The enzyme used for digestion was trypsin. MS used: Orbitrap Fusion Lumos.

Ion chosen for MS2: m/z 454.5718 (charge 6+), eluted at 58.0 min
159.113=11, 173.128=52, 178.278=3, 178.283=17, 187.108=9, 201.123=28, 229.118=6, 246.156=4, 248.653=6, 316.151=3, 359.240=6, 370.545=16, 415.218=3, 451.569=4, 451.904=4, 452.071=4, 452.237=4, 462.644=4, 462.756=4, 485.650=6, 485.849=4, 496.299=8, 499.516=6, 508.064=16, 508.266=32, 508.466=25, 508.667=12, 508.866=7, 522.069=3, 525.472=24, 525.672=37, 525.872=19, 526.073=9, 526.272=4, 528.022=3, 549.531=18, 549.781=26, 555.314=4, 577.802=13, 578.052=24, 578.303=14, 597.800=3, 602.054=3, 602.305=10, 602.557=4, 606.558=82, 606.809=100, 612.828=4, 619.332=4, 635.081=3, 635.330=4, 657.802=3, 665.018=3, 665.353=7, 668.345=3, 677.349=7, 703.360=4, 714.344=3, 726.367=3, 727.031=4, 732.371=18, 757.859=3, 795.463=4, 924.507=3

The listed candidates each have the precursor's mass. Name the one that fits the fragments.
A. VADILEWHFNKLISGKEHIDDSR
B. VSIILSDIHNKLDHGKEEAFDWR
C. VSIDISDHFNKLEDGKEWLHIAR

Choice C, VSIDISDHFNKLEDGKEWLHIAR. Ion types: b and y; matched: 2 for A, 1 for B and 18 for C.

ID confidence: 0.99
Identified fragments: a2 159.113, b2 187.108, y2 246.156, y4^2 248.653, y3 359.240, y9^3 370.545, b4 415.218, precursor-H2O^6 451.569, y11^3 451.904, y11^3 13C 452.237, y7^2 462.756, y4 496.299, y9^2 555.314, y10^2 612.828, y15^3 619.332, y16^3 665.018, y16^3 13C 665.353, y11-H2O^2 668.345, y11^2 677.349, y17^3 703.360, y18^3 732.371, y6 795.463, y7 924.507